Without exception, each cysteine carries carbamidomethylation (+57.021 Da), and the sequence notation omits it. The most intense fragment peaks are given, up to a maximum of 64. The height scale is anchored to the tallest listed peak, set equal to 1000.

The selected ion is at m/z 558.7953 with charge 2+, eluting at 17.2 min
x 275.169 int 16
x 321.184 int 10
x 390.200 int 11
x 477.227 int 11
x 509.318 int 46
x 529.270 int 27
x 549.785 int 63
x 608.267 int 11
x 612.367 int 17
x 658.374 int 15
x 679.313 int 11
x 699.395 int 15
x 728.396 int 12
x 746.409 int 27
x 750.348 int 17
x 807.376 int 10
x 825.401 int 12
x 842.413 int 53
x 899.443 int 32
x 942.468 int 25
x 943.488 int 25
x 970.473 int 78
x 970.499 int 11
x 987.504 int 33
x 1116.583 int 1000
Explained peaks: 275.169 y3 +GAK, 390.200 y4 +D, 477.227 y5 +S, 608.267 y6 +M, 679.313 y7 +A, 750.348 y8 +A, 509.318 b5, 842.413 b8 +MSD, 899.443 b9 +G, 970.473 b10 +A, 942.468 y10-H2O, 825.401 b8-NH3, 549.785 precursor-H2O^2, 1116.583 precursor
Leading candidate: RPLAAMSDGAK, 99%
Modifications: none; Chemical formula: C46H81N15O15S; Monoisotopic mass: 1115.5757 Da; Error: +0.3 ppm; Organism: Caulobacter vibrioides; Neutral mass: 1115.576 Da; Order taken from the database: R1-L3

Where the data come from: Origin (species): Caulobacter vibrioides NA1000. Conditions of this sample: strain: NA1000; material: whole cells. Proteolytic enzyme: trypsin. Acquisition instrument: timsTOF Pro.